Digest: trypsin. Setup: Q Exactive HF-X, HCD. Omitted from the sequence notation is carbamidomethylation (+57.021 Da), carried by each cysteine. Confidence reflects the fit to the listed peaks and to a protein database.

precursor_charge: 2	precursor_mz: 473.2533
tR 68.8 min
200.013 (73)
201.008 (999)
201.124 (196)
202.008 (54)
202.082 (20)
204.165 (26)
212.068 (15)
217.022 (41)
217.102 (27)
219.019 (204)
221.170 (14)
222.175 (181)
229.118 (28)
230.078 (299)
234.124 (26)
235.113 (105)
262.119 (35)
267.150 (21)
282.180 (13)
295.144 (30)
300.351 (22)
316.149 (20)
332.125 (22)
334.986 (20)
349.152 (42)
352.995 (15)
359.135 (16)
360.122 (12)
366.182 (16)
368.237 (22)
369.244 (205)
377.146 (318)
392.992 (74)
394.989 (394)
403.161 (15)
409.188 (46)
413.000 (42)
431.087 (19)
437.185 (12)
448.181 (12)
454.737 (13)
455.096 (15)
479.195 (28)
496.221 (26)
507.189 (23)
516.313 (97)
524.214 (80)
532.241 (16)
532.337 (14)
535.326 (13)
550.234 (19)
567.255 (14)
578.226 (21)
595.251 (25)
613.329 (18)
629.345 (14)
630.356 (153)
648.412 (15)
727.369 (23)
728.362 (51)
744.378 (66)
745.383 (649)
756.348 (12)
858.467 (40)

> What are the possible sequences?
SLDNFFAK[Label:2H(4)] (0.99)

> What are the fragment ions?
b2 201.124
y2-H2O 204.165
y2 222.175
b3 316.149
internal FFA 366.182
y3 369.244
internal DNF 377.146
internal NFF 409.188
y4 516.313
internal DNFF 524.214
y5-NH3 613.329
y5 630.356
y6-H2O 727.369
y6-NH3 728.362
y6 745.383
y7 858.467